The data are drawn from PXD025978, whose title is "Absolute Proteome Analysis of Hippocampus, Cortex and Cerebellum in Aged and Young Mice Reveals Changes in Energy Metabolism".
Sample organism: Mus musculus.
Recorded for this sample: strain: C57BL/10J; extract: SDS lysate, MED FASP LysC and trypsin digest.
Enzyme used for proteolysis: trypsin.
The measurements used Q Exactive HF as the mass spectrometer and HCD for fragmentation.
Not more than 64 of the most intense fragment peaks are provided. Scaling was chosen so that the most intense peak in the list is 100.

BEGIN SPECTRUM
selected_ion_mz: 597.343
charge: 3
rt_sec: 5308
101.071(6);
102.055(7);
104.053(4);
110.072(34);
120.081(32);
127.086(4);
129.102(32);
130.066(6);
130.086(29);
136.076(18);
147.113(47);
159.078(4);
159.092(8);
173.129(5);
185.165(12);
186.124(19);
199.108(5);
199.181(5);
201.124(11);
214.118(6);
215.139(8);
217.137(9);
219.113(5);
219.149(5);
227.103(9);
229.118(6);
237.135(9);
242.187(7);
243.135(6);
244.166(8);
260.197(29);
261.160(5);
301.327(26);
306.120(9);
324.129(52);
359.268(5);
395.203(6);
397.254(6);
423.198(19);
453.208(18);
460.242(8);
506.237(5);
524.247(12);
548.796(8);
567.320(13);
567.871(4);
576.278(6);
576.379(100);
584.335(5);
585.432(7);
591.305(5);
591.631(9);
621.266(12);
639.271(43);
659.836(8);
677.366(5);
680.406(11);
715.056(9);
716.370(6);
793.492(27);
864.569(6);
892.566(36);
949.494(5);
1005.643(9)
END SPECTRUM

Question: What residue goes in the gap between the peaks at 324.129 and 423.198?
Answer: The gap is 99.069, which matches valine (V), residue mass 99.068.

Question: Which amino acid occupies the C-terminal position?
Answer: Lysine (K)

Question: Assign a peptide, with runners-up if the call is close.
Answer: N[Deamidated]AHVTDPRVVDLLVIK, 98%

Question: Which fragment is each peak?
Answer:
110.072	H immonium
129.102	y1-H2O
130.086	y1-NH3
147.113	y1
159.078	a2
173.129	int VT-CO
201.124	int VT
229.118	int DL
237.135	int HV
242.187	y2-H2O
260.197	y2
306.120	b3-H2O
324.129	b3
359.268	y3
395.203	a4
423.198	b4
453.208	int HVTD
506.237	b5-H2O
524.247	b5
567.871	y10-NH3^2
576.379	y10^2
585.432	y5
621.266	b6-H2O
639.271	b6
659.836	b12^2
680.406	int PRVVDL